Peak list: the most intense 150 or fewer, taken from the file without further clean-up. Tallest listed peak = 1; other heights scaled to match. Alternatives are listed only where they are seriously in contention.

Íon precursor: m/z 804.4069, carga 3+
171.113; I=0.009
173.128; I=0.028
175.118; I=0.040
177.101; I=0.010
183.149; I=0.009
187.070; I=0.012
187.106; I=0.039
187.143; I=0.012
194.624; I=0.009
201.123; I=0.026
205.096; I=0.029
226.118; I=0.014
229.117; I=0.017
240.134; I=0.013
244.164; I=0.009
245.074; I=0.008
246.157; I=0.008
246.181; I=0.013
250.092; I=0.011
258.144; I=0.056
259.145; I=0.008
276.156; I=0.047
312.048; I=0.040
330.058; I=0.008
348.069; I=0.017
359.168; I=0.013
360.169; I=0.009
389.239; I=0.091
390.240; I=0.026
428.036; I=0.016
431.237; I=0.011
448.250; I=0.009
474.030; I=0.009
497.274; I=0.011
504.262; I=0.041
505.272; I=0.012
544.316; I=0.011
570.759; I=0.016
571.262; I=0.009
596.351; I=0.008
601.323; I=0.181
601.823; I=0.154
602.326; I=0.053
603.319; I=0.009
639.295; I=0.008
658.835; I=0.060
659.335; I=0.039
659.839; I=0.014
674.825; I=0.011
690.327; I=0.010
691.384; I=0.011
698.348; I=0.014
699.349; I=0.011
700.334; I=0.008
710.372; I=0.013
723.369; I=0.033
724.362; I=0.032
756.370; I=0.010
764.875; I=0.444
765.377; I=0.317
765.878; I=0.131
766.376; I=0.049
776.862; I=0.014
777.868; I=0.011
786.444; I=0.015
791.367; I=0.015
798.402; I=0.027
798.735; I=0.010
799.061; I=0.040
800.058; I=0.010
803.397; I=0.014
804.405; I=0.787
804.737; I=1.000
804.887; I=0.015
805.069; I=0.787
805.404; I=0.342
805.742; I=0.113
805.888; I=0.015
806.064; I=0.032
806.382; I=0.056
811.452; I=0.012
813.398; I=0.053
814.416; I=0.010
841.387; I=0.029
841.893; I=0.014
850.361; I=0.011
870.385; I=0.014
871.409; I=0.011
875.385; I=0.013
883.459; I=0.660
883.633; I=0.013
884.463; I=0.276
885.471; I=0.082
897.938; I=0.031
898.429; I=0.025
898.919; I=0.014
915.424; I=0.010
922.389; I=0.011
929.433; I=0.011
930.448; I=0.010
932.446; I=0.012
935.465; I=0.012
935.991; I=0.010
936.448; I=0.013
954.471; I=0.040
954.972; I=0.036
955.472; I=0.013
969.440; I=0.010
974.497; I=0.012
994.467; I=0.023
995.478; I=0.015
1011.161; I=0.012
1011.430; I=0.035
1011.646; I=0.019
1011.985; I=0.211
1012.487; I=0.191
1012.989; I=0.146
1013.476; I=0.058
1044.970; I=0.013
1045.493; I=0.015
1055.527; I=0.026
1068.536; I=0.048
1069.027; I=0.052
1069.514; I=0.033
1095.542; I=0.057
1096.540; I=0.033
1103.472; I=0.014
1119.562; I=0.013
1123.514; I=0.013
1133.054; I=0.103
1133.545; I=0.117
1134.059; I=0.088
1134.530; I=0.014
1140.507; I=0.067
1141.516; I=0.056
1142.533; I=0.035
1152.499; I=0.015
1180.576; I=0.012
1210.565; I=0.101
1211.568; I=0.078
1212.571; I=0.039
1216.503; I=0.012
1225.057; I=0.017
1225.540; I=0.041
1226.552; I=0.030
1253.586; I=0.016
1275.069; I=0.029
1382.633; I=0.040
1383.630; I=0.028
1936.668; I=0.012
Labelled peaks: 171.11 (int LG); 187.07 (int DA); 201.12 (int ID-CO); 229.12 (int ID); 245.07 (int DE); 258.14 (y2-H2O); 259.15 (y2-H2O 13C); 276.16 (y2); 389.24 (y3); 390.24 (y3 13C); 504.26 (y4); 601.32 (y10 2+); 601.82 (y10 2+ 13C); 602.33 (y10 2+ 13C2); 658.84 (y11 2+); 659.34 (y11 2+ 13C); 659.84 (y11 2+ 13C2); 756.37 (y13-NH3 2+); 764.88 (y13 2+); 765.38 (y13 2+ 13C); 765.88 (y13 2+ 13C2); 766.38 (y13 2+ 13C3); 776.86 (b14 2+); 798.40 (precursor-H2O 3+); 798.74 (precursor-H2O 3+ 13C); 804.41 (precursor 3+); 804.74 (precursor 3+ 13C); 805.07 (precursor 3+ 13C2); 805.40 (precursor 3+ 13C3); 841.39 (b15 2+); 841.89 (b15 2+ 13C); 883.46 (b8); 884.46 (b8 13C); 885.47 (b8 13C2); 897.94 (b16 2+); 898.92 (y16-NH3 2+); 954.47 (b17 2+); 954.97 (b17 2+ 13C); 955.47 (b17 2+ 13C2); 974.50 (y8); 1011.99 (b18 2+); 1012.49 (b18 2+ 13C); 1012.99 (b18 2+ 13C2); 1068.54 (b19 2+); 1095.54 (b10); 1096.54 (b10 13C); 1133.05 (b20 2+); 1210.57 (b11); 1211.57 (b11 13C); 1212.57 (b11 13C2)
Putative IDs:
  AIQRELGDPDDARDELIDLEK [99%]
Modifications: none
Formula: C101H167N29O39
Bond coverage: 11 of 20
Protein: Lon protease (lon, B8GX12)
Protein positions: 232-252
Taxon: Caulobacter vibrioides
Neutral mass: 2410.199 Da

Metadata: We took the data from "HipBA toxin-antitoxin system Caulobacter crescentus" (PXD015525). Organism: Caulobacter vibrioides NA1000. The sample: strain: NA1000; material: cells; genotype: wild type; time: exponential phase; medium: PYE; extract: SCX fraction, IMAC phosphopeptide enrichment. Protein digestion was performed with trypsin. Fragment spectra were generated by HCD and measured on Q Exactive.